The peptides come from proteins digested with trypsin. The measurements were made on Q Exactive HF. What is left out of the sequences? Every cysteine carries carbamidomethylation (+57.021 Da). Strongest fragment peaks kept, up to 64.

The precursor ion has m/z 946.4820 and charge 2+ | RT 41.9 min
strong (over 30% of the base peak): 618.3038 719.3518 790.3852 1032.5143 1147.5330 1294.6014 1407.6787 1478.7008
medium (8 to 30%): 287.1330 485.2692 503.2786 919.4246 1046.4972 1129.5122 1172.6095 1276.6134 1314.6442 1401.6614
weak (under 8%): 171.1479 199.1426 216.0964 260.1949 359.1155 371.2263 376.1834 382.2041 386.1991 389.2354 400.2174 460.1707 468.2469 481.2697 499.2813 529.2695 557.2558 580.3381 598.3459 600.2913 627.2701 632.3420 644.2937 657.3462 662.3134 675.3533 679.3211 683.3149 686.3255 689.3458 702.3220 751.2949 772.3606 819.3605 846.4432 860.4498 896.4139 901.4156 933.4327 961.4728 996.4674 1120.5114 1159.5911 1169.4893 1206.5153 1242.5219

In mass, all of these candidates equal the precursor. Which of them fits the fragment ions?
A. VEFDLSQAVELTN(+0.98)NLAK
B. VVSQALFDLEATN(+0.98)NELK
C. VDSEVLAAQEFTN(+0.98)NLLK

The answer is B.

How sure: good, 95%
Not ruled out: VVSQALFDLEATNN(+0.98)ELK - speculative, 5%
Annotation under the best match:
260.1949	y2
389.2354	y3
503.2786	y4
618.3038	y5
719.3518	y6
790.3852	y7
919.4246	y8
1032.5143	y9
1147.5330	y10
1294.6014	y11
1407.6787	y12
199.1426	b2
485.2692	b5
598.3459	b6
860.4498	b8
371.2263	y3-H2O
600.2913	y5-H2O
702.3220	y6-NH3
901.4156	y8-H2O
1129.5122	y10-H2O
1276.6134	y11-H2O
468.2469	b5-NH3
580.3381	b6-H2O
171.1479	a2
216.0964	internal SQ
287.1330	internal SQA
359.1155	internal N(+0.98)NE
376.1834	internal LFD
386.1991	internal VSQA
400.2174	internal SQAL